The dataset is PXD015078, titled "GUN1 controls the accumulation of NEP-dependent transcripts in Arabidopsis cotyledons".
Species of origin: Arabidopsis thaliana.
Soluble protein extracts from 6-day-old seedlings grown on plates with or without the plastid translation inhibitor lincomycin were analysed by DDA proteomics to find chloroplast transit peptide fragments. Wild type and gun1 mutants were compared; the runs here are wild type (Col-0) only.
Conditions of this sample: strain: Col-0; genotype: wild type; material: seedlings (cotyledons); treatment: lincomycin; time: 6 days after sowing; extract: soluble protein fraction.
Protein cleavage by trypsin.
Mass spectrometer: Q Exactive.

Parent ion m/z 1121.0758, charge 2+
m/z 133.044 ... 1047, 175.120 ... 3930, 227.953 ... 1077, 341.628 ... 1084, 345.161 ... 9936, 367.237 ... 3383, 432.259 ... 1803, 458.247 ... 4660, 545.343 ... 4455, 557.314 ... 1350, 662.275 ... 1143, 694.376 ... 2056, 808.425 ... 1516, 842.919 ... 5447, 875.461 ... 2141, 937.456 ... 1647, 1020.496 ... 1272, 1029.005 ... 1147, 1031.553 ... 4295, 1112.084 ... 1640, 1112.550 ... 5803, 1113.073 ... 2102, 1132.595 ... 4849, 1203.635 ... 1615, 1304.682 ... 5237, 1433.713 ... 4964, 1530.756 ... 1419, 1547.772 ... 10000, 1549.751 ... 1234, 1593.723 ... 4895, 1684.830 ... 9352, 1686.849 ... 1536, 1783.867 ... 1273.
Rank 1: AIC(+57.02)IVHNETATGVTNDISAVR, probability 0.99
Formula: C93H157N29O33S
Precursor error: +6.7 ppm
Bonds covered: 14 of 20
Neutral mass: 2240.137 Da
Residues whose order the peaks leave open: A1-I2, G12-V13, T14-D16, S18-V20
Explained peaks: imm(C(cam)) (133.044) | y1 (175.120) | b3 (345.161) | y4 (432.259) | b4 (458.247) | y5 (545.343) | b5 (557.314) | b6 (694.376) | b7 (808.425) | y16(2+) (842.919) | y8 (875.461) | b8 (937.456) | b9-18 (1020.496) | y19(2+) (1029.005) | y10 (1031.553) | parent-17(2+) (1112.550) | y11 (1132.595) | y12 (1203.635) | y13 (1304.682) | y14 (1433.713) | y15-17 (1530.756) | y15 (1547.772) | y16 (1684.830)